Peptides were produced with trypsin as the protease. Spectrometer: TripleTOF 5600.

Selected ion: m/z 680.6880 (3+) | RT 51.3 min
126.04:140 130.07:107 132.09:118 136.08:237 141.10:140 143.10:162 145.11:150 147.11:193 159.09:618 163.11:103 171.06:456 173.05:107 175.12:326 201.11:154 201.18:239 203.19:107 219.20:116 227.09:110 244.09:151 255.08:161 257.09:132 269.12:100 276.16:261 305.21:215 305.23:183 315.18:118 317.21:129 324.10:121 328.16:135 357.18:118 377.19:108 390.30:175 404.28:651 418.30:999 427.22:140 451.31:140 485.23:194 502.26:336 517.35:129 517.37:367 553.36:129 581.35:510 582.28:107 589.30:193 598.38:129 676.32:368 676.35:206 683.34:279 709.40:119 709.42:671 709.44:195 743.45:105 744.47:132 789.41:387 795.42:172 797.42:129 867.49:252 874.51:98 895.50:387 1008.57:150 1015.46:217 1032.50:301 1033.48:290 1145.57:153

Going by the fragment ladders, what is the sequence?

Since the precursor at m/z 680.6880 has charge 3+, its neutral mass is 2039.042 Da.

y ladder, starting at 19.018 for water plus a proton, read from the C-terminus:
y1 175.12: +156.10 = R
y2 276.16: +101.04 = T
y4 502.26: +226.10 = a gap that fits E + P (order open)
y5 589.30: +87.04 = S
y6 676.32: +87.02 = S
y7 789.41: +113.09 = L/I
y9 1032.50: +243.09 = a gap that fits D + Q, or E + N, or G + W (order open)
y10 1145.57: +113.07 = L/I
Step from the last y ion to MH+: 894.48 = a gap (residues unknown)

Take a proton (1.007) as the start and read the b series from the N-terminus:
b1 418.30: +417.29 = L/I with the terminal +304.21
b2 581.35: +163.05 = Y
b3 709.42: +128.07 = Q
b4 895.50: +186.08 = W
b5 1008.57: +113.07 = L/I

Combined: (+304.21)-LYQWL[gap 243.09]LSS[gap 226.10]TR. These steps give only the mass of each gap. L = Leu or Ile.

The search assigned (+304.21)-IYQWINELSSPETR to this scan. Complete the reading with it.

243.09: NE, 243.086 by calculation
226.10: PE, 226.095 by calculation
Calculated mass 2039.063 Da; observed 2039.042 Da.

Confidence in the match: 0.99
Fragment ions: y2-NH3^2 at 130.07, imm. Y at 136.08, imm. W at 159.09, y1 at 175.12, internal NE at 244.09, y2 at 276.16, internal INE at 357.18, a1 at 390.30, b1 at 418.30, y4-NH3 at 485.23, y4 at 502.26, a2 at 553.36, b2 at 581.35, y5 at 589.30, y6 at 676.32, b3 at 709.42, y7 at 789.41, b4 at 895.50, b5 at 1008.57, y9-NH3 at 1015.46, y9 at 1032.50, y10 at 1145.57